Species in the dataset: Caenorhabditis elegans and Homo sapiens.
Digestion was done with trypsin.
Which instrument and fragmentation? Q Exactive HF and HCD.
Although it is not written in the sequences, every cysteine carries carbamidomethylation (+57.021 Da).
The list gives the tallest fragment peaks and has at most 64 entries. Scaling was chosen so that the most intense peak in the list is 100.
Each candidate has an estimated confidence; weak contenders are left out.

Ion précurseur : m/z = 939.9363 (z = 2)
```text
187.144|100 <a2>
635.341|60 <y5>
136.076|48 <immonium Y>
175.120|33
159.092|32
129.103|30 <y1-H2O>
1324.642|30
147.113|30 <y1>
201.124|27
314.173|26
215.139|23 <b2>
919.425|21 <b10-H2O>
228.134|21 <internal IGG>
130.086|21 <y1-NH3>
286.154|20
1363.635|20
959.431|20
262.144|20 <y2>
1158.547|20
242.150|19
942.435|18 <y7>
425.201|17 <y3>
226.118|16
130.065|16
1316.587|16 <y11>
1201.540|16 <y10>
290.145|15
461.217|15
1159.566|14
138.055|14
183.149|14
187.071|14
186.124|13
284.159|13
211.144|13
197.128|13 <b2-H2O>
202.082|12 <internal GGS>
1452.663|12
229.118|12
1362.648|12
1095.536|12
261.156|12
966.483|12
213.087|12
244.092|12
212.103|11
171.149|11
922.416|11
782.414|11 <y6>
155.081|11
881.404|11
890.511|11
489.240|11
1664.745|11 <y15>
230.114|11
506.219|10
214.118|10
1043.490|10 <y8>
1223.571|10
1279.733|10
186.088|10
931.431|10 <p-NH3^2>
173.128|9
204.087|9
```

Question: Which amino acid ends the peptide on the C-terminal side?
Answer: K, lysine.

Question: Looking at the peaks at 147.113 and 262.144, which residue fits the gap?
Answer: The peaks are 115.031 apart, matching aspartate (D) with residue mass 115.027.

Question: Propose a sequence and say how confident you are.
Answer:
- TIGGSFDGTTCFPLYDK (prob. 0.99)

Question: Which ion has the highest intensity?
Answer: The identity of the m/z 187.144 peak is a2: the first 2 residues (TI), charge 1+, minus CO.

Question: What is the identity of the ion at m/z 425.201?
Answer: m/z 425.201 is due to y3, that is, the last 3 residues (YDK), charge 1+.